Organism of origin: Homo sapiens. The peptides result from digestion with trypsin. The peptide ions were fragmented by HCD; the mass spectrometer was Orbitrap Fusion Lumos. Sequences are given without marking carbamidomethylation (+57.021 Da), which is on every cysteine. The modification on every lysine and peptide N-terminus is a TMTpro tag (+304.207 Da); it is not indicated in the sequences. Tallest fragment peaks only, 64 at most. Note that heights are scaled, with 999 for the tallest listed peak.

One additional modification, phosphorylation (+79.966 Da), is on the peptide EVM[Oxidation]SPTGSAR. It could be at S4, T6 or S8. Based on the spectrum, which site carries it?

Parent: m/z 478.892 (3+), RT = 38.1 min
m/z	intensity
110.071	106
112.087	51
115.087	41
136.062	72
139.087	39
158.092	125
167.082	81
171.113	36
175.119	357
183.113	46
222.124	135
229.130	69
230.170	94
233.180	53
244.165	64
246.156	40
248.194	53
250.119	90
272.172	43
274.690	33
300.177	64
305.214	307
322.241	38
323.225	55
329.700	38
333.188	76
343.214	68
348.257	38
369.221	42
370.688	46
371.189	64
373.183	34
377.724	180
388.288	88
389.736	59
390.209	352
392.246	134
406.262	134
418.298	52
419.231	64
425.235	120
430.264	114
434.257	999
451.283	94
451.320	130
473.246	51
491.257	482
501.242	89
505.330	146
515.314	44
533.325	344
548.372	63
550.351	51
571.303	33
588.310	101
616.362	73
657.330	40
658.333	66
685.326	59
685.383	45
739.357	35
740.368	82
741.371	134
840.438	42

Fits S4, not T6: y5 at 491.257 and y6 at 588.310. Fits S4, not S8: y4 at 390.209, y5 at 491.257 and y6 at 588.310. The peptide is EVM[Oxidation]S[Phospho]PTGSAR; the site is S4.

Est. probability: 0.99
Annotation: immonium R-NH3 (112.087), y1-NH3 (158.092), y1 (175.119), y2-NH3 (229.130), y2 (246.156), cleaved tag (305.214), y3 (333.188), y4-NH3 (373.183), y4 (390.209), a1 (406.262), b1 (434.257), y5-H2O (473.246), y5 (491.257), a2 (505.330), b2-H2O (515.314), b2 (533.325), y6 (588.310), b3-CH4SO (616.362), y7-H3PO4 (657.330)